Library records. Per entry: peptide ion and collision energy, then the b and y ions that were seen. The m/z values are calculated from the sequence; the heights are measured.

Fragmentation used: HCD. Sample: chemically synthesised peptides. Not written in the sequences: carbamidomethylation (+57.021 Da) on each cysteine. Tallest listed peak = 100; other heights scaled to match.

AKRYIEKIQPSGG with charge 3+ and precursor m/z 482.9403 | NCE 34
133.061 100 y2
200.139 6 b2
220.093 19 y3
260.156 3 b4++
316.698 7 b5++
317.146 52 y4
356.240 10 b3
381.219 8 b6++
445.266 24 b7++
501.808 29 b8++
519.304 9 b4
565.838 55 b9++
614.364 6 b10++
624.341 4 y11++
632.388 16 b5
657.880 17 b11++
686.383 7 y7
761.430 37 b6
815.426 5 y8
889.525 16 b7
1002.609 6 b8
1130.668 6 b9

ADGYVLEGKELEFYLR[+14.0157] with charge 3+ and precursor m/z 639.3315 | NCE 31
187.071 18 b2
189.135 16 y1
244.093 16 b3
302.219 11 y2
306.679 4 y4++
407.156 9 b4
465.282 20 y3
506.225 4 b5
556.311 9 y8++
584.822 53 y9++
612.350 39 y4
619.309 3 b6
649.343 43 y10++
705.885 100 y11++
741.393 46 y5
755.419 76 y12++
836.951 17 y13++
854.477 34 y6
865.462 43 y14++
922.975 33 y15++
983.520 51 y7
1062.510 4 b10
1111.615 7 y8
1168.636 30 y9
1175.594 5 b11
1297.679 15 y10
1410.763 3 y11

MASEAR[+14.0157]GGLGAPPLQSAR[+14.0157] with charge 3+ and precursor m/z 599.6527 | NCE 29
189.135 2 y1
203.085 6 b2
343.203 9 y6++
347.204 2 y3
391.730 100 y7++
472.735 4 b10++
475.262 6 y4
508.253 1 b11++
556.779 2 b12++
588.346 4 y5
685.399 36 y6
689.899 5 y14++
754.421 4 y15++
782.452 37 y7
797.937 39 y16++
833.455 22 y17++
887.440 2 b9
910.510 4 y9
944.462 8 b10
1015.499 53 b11

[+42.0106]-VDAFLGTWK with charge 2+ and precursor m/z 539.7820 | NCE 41
147.113 17 y1
257.113 100 b2
328.150 92 b3
333.192 56 y2
434.240 19 y3
475.219 9 b4
491.261 56 y4
604.345 46 y5
751.414 32 y6
822.451 11 y7
937.478 20 y8

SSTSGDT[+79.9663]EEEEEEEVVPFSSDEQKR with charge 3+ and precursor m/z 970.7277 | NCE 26
175.071 4 b2
175.119 2 y1
363.151 1 b4
425.207 2 y7++
498.741 2 y8++
535.199 3 b6
547.267 100 y9++
560.315 2 y4
596.801 18 y10++
646.336 3 y11++
675.342 2 y5
710.857 3 y12++
762.374 4 y6
839.900 4 y14++
849.406 7 y7
904.421 6 y15++
968.942 9 y16++
974.299 2 b9
996.474 4 y8
1033.464 15 y17++
1093.527 79 y9
1097.985 9 y18++
1103.341 2 b10
1188.492 4 y19++
1192.596 9 y10
1246.005 2 y20++
1274.516 10 y21++
1291.664 2 y11
1318.032 8 y22++
1361.426 2 b12
1490.469 2 b13
1619.512 4 b14
1718.580 3 b15
1817.648 2 b16

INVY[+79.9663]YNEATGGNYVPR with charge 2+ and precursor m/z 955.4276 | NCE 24
175.119 4 y1
228.134 35 b2
272.172 100 y2
327.203 16 b3
371.240 21 y3
534.303 8 y4
570.232 31 b4
648.346 7 y5
733.296 15 b5
762.389 43 y7
792.330 3 y13++
841.864 18 y14++
847.339 10 b6
863.437 43 y8
898.886 6 y15++
934.474 44 y9
976.381 19 b7
1047.418 13 b8
1063.517 23 y10
1148.466 6 b9
1177.560 37 y11
1205.487 2 b10
1262.509 2 b11
1340.623 36 y12
1376.552 2 b12
1539.615 6 b13
1583.653 20 y13
1638.684 12 b14
1682.721 4 y14

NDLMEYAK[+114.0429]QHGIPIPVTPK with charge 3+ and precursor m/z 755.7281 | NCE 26
147.113 5 y1
230.077 55 b2
244.166 24 y2
343.161 83 b3
345.213 11 y3
376.239 2 y7++
474.202 9 b4
529.821 4 y10++
541.334 23 y5
593.851 3 y11++
603.244 8 b5
714.920 16 y12++
750.438 35 y13++
751.471 50 y7
757.856 6 b12++
766.308 2 b6
831.970 58 y14++
837.345 2 b7
896.491 76 y15++
921.577 7 y9
962.011 100 y16++
1011.509 3 b17++
1018.554 32 y17++
1058.636 4 y10
1076.067 4 y18++

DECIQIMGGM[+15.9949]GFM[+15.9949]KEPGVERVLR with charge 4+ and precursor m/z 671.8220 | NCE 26
175.119 6 y1
245.077 24 b2
405.107 65 b3
463.283 12 y8++
518.192 18 b4
598.971 24 y16+++
642.651 88 y17+++
680.346 94 y18+++
723.032 100 y19+++
759.334 6 b6
760.727 53 y20+++
814.070 41 y21+++
897.953 6 y16++
963.473 12 y17++

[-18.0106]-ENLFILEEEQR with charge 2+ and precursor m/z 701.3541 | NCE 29
175.119 6 y1
226.082 1 b2
303.178 8 y2
339.166 60 b3
432.220 8 y3
486.235 60 b4
532.275 1 y8++
561.263 20 y4
599.319 18 b5
690.305 45 y5
712.403 3 b6
803.389 100 y6
916.473 44 y7
1063.542 9 y8

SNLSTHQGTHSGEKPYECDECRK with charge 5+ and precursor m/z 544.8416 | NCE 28
147.113 7 y1
202.082 100 b2
232.126 7 y3++
296.647 20 y4++
315.166 11 b3
419.506 24 y9+++
434.176 4 y6++
463.245 9 y3
488.899 4 b14+++
505.219 9 y11+++
524.226 13 y12+++
532.249 15 b10++
553.236 15 y13+++
575.765 4 b11++
580.229 4 y8++
592.287 7 y4
598.923 9 y14+++
628.755 28 y9++
632.605 7 y15+++
651.612 17 y16+++
694.299 17 y17+++
739.985 13 y18+++
753.319 4 b20+++
773.667 24 y19+++
785.835 9 y12++
802.678 20 y20+++
806.662 7 b21+++
829.351 20 y13++
867.345 4 y6

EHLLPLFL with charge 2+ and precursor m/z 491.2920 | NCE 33
132.102 60 y1
267.109 39 b2
279.170 50 y2
295.668 5 b5++
380.193 100 b3
493.277 80 b4
590.330 31 b5
703.414 45 b6
850.482 23 b7